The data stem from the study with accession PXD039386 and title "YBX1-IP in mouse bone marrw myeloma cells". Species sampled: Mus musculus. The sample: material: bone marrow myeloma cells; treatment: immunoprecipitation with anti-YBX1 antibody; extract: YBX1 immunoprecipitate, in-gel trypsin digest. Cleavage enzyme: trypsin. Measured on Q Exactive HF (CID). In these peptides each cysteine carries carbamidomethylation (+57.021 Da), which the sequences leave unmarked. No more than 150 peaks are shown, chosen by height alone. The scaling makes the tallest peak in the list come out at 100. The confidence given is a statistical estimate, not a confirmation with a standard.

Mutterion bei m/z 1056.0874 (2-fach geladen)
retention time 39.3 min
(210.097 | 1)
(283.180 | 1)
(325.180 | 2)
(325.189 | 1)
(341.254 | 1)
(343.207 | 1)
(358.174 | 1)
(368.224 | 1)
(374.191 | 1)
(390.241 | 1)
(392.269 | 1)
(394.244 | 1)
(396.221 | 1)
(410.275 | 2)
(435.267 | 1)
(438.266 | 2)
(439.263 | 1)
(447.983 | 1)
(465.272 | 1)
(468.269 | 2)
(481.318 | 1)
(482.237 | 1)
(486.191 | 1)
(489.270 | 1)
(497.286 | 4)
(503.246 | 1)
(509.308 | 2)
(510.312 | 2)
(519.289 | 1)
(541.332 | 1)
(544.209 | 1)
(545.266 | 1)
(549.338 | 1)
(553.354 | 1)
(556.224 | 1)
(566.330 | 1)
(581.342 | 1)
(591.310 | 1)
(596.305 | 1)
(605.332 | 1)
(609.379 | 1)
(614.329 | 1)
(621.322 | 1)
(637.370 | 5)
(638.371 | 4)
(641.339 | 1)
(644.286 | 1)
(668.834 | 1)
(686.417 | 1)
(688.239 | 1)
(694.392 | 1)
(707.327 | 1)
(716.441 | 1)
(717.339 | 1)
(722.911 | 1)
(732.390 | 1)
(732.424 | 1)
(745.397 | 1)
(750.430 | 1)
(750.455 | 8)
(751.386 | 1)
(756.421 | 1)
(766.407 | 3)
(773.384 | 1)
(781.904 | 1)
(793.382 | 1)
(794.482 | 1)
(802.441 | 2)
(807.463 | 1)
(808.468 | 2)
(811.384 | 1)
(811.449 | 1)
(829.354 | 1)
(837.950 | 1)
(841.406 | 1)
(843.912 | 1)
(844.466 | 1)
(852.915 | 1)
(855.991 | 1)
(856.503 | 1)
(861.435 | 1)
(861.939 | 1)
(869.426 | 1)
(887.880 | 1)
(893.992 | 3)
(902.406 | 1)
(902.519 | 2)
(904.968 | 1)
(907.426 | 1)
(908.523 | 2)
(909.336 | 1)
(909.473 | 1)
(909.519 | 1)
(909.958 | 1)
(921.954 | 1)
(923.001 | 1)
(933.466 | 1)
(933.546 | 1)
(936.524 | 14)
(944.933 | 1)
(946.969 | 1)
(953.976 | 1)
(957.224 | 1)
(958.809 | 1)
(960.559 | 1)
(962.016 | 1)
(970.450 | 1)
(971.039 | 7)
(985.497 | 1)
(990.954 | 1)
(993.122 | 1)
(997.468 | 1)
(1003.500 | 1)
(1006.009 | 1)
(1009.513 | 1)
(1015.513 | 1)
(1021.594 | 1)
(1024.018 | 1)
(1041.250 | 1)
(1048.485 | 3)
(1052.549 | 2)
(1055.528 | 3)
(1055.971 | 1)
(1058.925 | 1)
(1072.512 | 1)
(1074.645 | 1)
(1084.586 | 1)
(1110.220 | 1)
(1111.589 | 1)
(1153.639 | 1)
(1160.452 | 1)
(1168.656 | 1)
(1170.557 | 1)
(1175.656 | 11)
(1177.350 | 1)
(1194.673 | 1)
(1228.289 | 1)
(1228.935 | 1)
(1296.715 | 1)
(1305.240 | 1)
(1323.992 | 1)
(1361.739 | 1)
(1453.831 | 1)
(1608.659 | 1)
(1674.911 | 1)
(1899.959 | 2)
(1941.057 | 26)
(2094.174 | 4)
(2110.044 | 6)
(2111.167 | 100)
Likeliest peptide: GLPGIAGALGEPGPLGISGPPGAR (high, 90%)
Precursor mass error: +3.2 ppm | Matched intensity: 58% | Bonds covered: 13 of 23 | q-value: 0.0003 | Protein match: Collagen alpha-2(I) chain (Col1a2, Q01149) | Protein positions: 889-912 | Taxon: Mus musculus | Neutral mass: 2110.160 Da
Peak annotations:
497.286 → y5
641.339 → y7
811.449 → y9
1021.594 → y11
1175.656 → y13
1361.739 → y15
893.992 → y20 2+
1941.057 → y22
971.039 → y22 2+
325.189 → b4
438.266 → b5
509.308 → b6
566.330 → b7
637.370 → b8
750.455 → b9
807.463 → b10
936.524 → b11
962.016 → y22-H2O 2+
481.318 → a6
609.379 → a8
908.523 → a11
2111.167 → p
638.371 → b8 iso1
909.519 → a11 iso1